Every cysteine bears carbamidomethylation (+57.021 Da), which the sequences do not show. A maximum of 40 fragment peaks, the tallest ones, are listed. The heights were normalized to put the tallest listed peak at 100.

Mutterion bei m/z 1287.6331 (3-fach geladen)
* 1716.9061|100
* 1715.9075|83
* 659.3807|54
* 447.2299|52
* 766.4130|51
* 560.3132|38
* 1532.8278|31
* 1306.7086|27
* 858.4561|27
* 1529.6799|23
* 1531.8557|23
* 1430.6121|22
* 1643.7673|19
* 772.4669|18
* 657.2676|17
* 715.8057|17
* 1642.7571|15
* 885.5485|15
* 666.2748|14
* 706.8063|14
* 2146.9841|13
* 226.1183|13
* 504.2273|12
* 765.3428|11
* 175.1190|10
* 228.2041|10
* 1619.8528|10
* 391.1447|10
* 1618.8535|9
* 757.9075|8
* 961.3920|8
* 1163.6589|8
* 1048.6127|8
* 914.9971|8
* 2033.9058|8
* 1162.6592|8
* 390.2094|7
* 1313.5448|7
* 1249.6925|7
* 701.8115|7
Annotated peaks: 175.1190 y1+, 390.2094 y3+, 447.2299 y4+, 560.3132 y5+, 659.3807 y6+, 772.4669 y7+, 885.5485 y8+, 1048.6127 y9+, 1162.6592 y10+, 1249.6925 y11+, 1306.7086 y12+, 766.4130 y14++, 1618.8535 y15+, 1715.9075 y16+, 858.4561 y16++, 914.9971 y17++, 961.3920 b8+, 666.2748 b12++, 1430.6121 b13+, 715.8057 b13++, 1529.6799 b14+, 765.3428 b14++, 1642.7571 b15+, 757.9075 y14-NH3++, 657.2676 b12-H2O++, 706.8063 b13-H2O++, 226.1183 PQ internal, 391.1447 TSSD internal, 1163.6589 y10+ isotope, 1619.8528 y15+ isotope, 1643.7673 b15+ isotope, 1716.9061 y16+ isotope
Interpretation: VMDM(ox)LHSMGPDTVVITSSDLPSPQGSNYLIVLGSQR
Match probability: 40%
Other candidates: VMDMLHSM(ox)GPDTVVITSSDLPSPQGSNYLIVLGSQR - 35%; VM(ox)DMLHSMGPDTVVITSSDLPSPQGSNYLIVLGSQR - 25%
The peaks do not settle the modification site.
Precursor neutral mass: 3859.877 Da

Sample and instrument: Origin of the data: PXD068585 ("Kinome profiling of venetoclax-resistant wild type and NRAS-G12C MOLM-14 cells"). This sample is of Homo sapiens origin. The sample: strain: MOLM-14; material: cells; genotype: NRAS G12C; extract: multiplexed kinase inhibitor bead enrichment. Cleaved with trypsin. Measured on Q Exactive HF (HCD).